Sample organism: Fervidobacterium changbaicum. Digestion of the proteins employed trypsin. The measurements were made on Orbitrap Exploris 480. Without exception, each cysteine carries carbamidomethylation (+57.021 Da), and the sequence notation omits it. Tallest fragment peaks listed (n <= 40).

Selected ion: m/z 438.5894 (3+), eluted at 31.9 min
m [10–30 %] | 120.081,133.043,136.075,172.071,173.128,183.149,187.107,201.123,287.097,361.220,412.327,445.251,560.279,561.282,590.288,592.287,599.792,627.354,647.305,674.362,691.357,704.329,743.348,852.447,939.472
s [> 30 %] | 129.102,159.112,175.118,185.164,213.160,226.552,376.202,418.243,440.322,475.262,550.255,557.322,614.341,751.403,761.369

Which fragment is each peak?
475.262: y5, 175.118: y1, 440.322: b4, 418.243: y4, 590.288: y6, 361.220: y3, 647.305: y7, 704.329: y8, 743.348: y9-18, 287.097: internal GGGD, 412.327: a4, 172.071: internal GGG

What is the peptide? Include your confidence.
KVLVIGGGDGGSVR - 0.99